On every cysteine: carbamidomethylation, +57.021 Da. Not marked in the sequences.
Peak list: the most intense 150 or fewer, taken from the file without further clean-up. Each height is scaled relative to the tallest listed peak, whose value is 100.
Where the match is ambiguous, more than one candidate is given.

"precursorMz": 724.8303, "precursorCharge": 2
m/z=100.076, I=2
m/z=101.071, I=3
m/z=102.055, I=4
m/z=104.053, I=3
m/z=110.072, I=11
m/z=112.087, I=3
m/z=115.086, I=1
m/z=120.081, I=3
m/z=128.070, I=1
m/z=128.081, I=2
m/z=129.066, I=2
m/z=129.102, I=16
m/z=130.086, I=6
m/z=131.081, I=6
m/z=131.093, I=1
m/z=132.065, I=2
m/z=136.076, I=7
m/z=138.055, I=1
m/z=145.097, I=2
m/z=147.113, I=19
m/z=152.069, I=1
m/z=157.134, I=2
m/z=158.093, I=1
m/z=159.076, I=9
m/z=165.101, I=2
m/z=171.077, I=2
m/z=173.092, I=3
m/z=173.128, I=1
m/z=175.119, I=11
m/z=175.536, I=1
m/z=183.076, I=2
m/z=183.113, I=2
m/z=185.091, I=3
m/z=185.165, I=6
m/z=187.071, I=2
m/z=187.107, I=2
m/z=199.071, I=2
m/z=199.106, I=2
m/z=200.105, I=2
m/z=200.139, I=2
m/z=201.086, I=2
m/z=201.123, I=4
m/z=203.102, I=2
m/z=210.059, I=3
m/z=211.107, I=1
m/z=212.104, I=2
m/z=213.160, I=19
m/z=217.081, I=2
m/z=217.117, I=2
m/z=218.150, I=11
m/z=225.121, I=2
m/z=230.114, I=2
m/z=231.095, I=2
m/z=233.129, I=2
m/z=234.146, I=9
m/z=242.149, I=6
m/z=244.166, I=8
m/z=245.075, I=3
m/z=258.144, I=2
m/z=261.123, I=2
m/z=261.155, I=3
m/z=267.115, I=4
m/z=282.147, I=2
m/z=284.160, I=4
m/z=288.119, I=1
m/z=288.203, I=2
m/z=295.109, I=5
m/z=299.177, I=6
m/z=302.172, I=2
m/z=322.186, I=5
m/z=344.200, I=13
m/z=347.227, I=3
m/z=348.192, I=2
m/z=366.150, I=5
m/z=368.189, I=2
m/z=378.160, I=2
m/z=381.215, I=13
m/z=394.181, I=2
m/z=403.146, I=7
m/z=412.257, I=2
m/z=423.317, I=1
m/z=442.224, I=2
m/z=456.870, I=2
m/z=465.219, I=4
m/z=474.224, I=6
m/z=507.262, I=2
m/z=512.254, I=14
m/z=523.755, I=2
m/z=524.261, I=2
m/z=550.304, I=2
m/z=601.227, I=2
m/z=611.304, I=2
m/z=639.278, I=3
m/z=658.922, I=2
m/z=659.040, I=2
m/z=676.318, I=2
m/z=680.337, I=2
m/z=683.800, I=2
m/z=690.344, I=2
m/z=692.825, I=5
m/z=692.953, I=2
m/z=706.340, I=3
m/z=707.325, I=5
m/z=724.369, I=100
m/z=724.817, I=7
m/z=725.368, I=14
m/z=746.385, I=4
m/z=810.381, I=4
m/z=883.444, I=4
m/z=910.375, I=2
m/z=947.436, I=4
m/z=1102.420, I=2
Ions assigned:
147.113	y1
129.102	y1-H2O
110.072	Imm-H
234.146	y2
159.076	b2
403.146	b4
130.086	y1-NH3
474.224	y8(2+)
131.081	a2
692.825	prec-CH4SO(2+)
746.385	y7-CH4SO
947.436	y8
883.444	y8-CH4SO
810.381	y7
102.055	Imm-E
465.219	y8-H2O(2+)
347.227	y3
101.071	Imm-Q
104.053	Imm-M
639.278	b6
217.117	y2-NH3
523.755	y9(2+)
1102.420	b10
442.224	y8-CH4SO(2+)
910.375	b9-CH4SO
524.261	y9(2+) isotope
288.119	b3
Possible sequences:
1. SAEDVHGM(ox)MQLSK [possible]
2. SAEDVHGMM(ox)QLSK [possible]
Species: Caenorhabditis elegans
Precursor neutral mass: 1447.646 Da

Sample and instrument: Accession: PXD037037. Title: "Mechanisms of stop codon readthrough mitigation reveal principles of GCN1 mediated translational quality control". Species listed for the study: Caenorhabditis elegans and Homo sapiens. Cleaved with trypsin. Spectra from Q Exactive HF, fragmentation method HCD.